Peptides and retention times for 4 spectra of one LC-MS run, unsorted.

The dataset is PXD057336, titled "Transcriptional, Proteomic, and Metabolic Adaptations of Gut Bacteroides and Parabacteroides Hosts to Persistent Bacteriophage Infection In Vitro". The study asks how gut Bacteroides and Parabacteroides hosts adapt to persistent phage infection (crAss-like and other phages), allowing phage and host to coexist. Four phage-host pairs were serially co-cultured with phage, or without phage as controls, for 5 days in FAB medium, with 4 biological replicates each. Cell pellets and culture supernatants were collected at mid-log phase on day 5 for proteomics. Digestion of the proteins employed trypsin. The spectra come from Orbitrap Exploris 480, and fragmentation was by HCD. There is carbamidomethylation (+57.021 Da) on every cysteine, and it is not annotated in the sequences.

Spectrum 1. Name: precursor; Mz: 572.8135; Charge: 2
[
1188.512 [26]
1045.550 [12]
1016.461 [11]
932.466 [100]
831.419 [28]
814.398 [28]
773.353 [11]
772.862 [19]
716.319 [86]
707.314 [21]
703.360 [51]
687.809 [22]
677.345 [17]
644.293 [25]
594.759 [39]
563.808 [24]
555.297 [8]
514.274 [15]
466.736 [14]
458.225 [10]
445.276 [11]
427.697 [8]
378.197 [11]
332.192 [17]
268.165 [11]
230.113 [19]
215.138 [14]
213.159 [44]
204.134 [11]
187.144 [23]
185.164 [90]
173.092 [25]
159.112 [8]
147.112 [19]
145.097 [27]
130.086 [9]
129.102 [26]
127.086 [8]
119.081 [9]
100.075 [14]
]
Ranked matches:
1. VLTQEEINAK - almost certain
Marked peaks:
- 129.10: y1-18
- 130.09: y1-17
- 147.11: y1
- 185.16: a2
- 187.14: LT-28 internal
- 213.16: b2
- 215.14: LT internal
- 230.11: TQ internal
- 332.19: y3
- 445.28: y4
- 458.23: y8-17^2
- 466.74: y8^2
- 514.27: y9-18^2
- 563.81: precursor-18^2
- 703.36: y6
- 814.40: y7-17
- 831.42: y7
- 932.47: y8
- 1045.55: y9
RT: 43.4 min

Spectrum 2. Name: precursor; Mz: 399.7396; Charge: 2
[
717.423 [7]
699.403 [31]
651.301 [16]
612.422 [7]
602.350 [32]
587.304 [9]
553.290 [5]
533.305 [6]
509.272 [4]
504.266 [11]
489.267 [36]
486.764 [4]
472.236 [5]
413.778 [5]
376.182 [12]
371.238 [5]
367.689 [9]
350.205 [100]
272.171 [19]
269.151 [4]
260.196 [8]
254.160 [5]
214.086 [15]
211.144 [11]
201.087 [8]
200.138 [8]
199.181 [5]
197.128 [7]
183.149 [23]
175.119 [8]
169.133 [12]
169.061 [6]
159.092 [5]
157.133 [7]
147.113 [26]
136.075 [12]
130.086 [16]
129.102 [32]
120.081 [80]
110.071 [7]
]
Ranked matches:
1. VPIINDK - almost certain
Marked peaks:
- 129.10: y1-18
- 130.09: y1-17
- 147.11: y1
- 169.13: a2
- 183.15: PI-28 internal
- 197.13: b2
- 211.14: PI internal
- 350.21: y6^2
- 376.18: y3
- 472.24: y4-17
- 489.27: y4
- 602.35: y5
- 699.40: y6
RT: 45.9 min

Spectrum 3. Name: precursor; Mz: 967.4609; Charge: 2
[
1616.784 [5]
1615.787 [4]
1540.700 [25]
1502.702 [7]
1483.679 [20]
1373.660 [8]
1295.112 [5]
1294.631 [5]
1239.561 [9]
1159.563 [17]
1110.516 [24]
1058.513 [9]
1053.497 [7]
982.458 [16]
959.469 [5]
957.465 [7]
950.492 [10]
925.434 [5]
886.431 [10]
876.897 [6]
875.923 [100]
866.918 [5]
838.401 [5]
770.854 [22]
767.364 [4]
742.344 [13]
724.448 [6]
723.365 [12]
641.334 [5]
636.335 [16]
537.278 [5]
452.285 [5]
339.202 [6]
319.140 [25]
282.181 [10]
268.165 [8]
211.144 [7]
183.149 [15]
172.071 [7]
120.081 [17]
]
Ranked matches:
1. NGFLEDVTTAYSPYTQK - almost certain
Marked peaks:
- 120.08: Imm-F
- 172.07: b2
- 319.14: b3
- 636.34: y5
- 723.37: y6
- 886.43: y7
- 957.47: y8
- 1058.51: y9
- 1159.56: y10
- 1373.66: y12
- 1502.70: y13
- 1540.70: b14-18
- 1615.79: y14
- 1616.78: y14 isotope
Likely also present: ALPIGPFEGAGSATESFQR, charge 2, m/z 967.98; its peaks: b3 282.18, b5 452.29, y4 537.28, y6 767.36, y7 838.40, y8 925.43, y9 982.46, y10 1053.50, y11 1110.52, y12 1239.56, y14 1483.68
RT: 86.9 min

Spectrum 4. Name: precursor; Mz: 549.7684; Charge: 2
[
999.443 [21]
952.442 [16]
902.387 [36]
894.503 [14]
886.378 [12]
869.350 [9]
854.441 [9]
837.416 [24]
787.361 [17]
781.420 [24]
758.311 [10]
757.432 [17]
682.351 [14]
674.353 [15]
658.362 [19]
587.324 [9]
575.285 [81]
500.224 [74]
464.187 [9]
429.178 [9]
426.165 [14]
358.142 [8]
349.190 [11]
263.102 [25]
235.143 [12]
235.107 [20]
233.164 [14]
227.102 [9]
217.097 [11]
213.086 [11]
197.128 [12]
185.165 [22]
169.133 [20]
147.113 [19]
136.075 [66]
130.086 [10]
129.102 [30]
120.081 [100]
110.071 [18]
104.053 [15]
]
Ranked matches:
1. VLQMSMFDK - almost certain
Marked peaks:
- 104.05: Imm-M
- 120.08: Imm-F
- 129.10: y1-18
- 130.09: y1-17
- 147.11: y1
- 185.17: a2
- 758.31: y6
- 837.42: b7
- 869.35: y7-17
- 886.38: y7
- 952.44: b8
RT: 68.7 min